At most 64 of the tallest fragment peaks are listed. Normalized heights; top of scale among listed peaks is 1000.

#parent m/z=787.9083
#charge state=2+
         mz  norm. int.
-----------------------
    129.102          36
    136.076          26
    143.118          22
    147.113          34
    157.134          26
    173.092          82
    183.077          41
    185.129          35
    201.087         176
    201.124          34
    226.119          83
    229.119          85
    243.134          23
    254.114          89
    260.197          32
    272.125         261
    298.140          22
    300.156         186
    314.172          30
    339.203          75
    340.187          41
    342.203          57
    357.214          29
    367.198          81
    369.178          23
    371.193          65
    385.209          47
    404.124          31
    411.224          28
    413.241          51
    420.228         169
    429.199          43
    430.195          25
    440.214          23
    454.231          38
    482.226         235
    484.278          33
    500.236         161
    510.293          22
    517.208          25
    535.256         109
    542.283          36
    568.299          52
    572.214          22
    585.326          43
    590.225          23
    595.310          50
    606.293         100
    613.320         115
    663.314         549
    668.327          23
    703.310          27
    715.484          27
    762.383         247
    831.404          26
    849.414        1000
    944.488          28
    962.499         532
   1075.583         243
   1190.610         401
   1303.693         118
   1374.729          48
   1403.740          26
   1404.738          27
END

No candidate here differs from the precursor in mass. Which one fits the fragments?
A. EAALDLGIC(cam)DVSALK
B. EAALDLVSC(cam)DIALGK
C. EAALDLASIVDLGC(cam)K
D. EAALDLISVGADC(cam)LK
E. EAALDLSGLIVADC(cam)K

Chosen: D (EAALDLISVGADC(cam)LK). b and y ion matches: 12 for A, 11 for B, 11 for C, 18 for D and 11 for E.

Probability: 99%
Peak assignments:
| m/z | ion |
|---|---|
| 849.414 | y8 |
| 663.314 | y6 |
| 962.499 | y9 |
| 1190.610 | y11 |
| 272.125 | b3 |
| 762.383 | y7 |
| 1075.583 | y10 |
| 482.226 | b5-H2O |
| 300.156 | int ALD |
| 201.087 | b2 |
| 420.228 | y3 |
| 500.236 | b5 |
| 1303.693 | y12 |
| 613.320 | b6 |
| 535.256 | y4 |
| 606.293 | y5 |
| 254.114 | b3-H2O |
| 229.119 | int LD |
| 173.092 | a2 |
| 367.198 | b4-H2O |
| 371.193 | int AALD |
| 342.203 | int LDL |
| 413.241 | int ALDL |
| 595.310 | b6-H2O |
| 1374.729 | y13 |
| 385.209 | b4 |
| 585.326 | a6 |
| 183.077 | b2-H2O |
| 129.102 | y1-H2O |
| 185.129 | int AL |
| 201.124 | int IS |
| 147.113 | y1 |
| 260.197 | y2 |
| 404.124 | int GADC(cam) |
| 357.214 | a4 |
| 944.488 | y9-H2O |
| 157.134 | int AL-CO |
| 831.404 | y8-H2O |